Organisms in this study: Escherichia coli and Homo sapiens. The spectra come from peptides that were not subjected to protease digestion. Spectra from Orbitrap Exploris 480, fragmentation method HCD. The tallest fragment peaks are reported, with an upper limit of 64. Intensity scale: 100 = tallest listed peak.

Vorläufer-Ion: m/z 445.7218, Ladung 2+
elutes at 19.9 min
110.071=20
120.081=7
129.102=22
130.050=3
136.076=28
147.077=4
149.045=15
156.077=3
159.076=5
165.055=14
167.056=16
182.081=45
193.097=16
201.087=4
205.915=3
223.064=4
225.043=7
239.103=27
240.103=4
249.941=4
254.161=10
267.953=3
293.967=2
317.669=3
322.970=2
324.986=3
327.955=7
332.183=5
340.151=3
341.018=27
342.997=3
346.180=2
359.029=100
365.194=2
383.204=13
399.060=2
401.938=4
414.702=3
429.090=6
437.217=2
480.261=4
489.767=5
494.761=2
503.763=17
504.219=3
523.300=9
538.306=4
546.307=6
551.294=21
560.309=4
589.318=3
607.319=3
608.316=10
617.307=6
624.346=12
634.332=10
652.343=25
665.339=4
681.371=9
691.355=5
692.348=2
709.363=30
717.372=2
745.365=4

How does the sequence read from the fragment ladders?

At charge 2+, a precursor m/z of 445.7218 gives a neutral mass of 889.429 Da.

Reading from the C-terminal end, the y series starts at water plus a proton (19.018):
y1 182.081: +163.063 = Y
y2 239.103: +57.022 = G
y3 340.151: +101.048 = T
Spacing between the final y ion and MH+: 550.29 = an unassigned stretch

b series | from N-terminus | start H+ (1.007):
b2 254.161: +253.154 = a gap that fits P + R (order open)
b3 383.204: +129.043 = E
b4 480.261: +97.057 = P
b5 551.294: +71.033 = A
b6 652.343: +101.049 = T
b7 709.363: +57.020 = G
Beyond the last b ion, up to the whole peptide (MH+, less water): 163.06 = Y

What the steps support is {253.154}EPATGY; they leave the rest open.

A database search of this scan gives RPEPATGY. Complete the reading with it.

- RP: calculated 253.154, observed 253.154
Calculated mass 889.429 Da; observed 889.429 Da.

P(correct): 99%
Matched peaks: 136.076 [immonium Y] | 182.081 [y1] | 239.103 [y2] | 254.161 [b2] | 317.669 [b6-H2O++] | 340.151 [y3] | 346.180 [b7-H2O++] | 365.194 [b3-H2O] | 383.204 [b3] | 480.261 [b4] | 523.300 [a5] | 551.294 [b5] | 624.346 [a6] | 634.332 [b6-H2O] | 652.343 [b6] | 681.371 [a7] | 691.355 [b7-H2O] | 709.363 [b7]